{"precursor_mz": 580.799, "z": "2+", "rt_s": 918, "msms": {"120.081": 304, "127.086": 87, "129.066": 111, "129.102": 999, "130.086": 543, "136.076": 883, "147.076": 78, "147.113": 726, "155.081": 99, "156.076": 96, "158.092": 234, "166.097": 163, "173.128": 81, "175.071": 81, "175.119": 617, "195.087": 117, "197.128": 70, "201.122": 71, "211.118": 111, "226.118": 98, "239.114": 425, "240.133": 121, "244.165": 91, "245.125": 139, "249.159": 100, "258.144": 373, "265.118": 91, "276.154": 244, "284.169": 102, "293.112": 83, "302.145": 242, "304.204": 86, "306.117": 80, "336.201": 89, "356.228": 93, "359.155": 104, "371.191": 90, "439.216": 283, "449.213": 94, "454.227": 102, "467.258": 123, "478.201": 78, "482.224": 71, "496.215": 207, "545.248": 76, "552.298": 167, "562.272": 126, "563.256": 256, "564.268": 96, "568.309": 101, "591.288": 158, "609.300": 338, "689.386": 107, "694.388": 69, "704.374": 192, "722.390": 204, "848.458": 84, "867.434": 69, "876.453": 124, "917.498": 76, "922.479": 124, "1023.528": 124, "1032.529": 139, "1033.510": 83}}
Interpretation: HTEGAILYEK (90%)
Mods: none
Chemical formula: C52H81N13O17
Monoisotopic mass: 1159.5873 Da
Matched intensity: 58%
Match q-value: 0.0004
Residues whose order the peaks leave open: E3-A5
Labelled peaks:
147.113  y1
276.154  y2
439.216  y3
552.298  y4
922.479  y8
1023.528  y9
239.114  b2
496.215  b5
609.300  b6
722.390  b7
129.102  y1-H2O
130.086  y1-NH3
258.144  y2-H2O
478.201  b5-H2O
591.288  b6-H2O
704.374  b7-H2O
867.434  b8-H2O
211.118  a2
694.388  a7
129.066  int(GA)
265.118  int(YE-CO)
293.112  int(YE)
359.155  int(TEGA)
371.191  int(EGAI)
136.076  immonium Y

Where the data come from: organism=Mus musculus. The study asks how the histone H2A/H2B chaperone FACT silences endogenous retroviruses in mouse embryonic stem cells. To find Ssrp1 interaction partners, HA-tagged Ssrp1 was immunoprecipitated from mouse embryonic stem cells and compared with cells expressing the HA tag alone. Sample conditions: strain: E14 embryonic stem cells; material: cells; treatment: control: 3HA tag only (empty pCAG-3HA); extract: anti-HA immunoprecipitation. Enzyme used for proteolysis: trypsin. Note that the data were acquired on Q Exactive with HCD fragmentation.